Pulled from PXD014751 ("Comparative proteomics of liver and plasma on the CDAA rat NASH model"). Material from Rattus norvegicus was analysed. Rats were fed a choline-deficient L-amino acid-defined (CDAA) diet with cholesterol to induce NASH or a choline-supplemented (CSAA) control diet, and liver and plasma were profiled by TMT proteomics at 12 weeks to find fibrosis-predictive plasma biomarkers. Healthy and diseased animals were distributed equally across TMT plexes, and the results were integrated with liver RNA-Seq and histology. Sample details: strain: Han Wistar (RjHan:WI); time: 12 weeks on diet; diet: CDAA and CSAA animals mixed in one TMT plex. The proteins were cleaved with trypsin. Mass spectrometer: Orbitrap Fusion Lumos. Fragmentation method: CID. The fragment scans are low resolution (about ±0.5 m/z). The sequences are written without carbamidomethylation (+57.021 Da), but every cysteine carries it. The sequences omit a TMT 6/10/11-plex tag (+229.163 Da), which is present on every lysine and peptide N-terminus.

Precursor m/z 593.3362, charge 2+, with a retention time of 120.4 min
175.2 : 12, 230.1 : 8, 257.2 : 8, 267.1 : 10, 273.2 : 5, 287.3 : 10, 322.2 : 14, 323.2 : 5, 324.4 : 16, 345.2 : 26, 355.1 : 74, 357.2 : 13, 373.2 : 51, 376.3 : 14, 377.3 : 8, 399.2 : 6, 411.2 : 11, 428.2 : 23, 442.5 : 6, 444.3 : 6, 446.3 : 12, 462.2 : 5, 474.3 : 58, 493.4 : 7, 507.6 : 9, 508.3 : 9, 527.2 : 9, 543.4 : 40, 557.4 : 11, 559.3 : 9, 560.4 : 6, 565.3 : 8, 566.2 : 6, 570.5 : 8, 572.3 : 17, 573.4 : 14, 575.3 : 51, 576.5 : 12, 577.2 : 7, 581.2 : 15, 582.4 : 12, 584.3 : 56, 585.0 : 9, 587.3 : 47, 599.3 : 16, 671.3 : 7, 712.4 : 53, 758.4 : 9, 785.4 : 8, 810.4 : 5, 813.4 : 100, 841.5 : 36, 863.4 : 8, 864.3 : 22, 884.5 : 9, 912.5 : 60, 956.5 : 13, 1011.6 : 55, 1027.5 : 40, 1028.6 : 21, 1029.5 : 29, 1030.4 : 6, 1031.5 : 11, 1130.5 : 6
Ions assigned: 175.2 is y1, 257.2 is y2-NH3, 345.2 is b1, 373.2 is y3, 446.3 is a2, 474.3 is b2, 559.3 is a3, 584.3 is parent-H2O++, 587.3 is b3, 599.3 is y5, 712.4 is y6, 785.4 is a5, 813.4 is b5, 841.5 is y7, 884.5 is a6, 912.5 is b6, 1011.6 is b7
Likeliest peptide: DELPEVVR, 0.99
Modifications: only the fixed ones; Calculated monoisotopic mass: 1184.6604 Da; Mass error: -2.1 ppm; Matched intensity: 48%; Cleavages seen: 6 of 7; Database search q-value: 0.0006; Observed mass: 1184.658 Da; Peptide ends: one end was not made by the enzyme; Order not shown by the fragments: P4-E5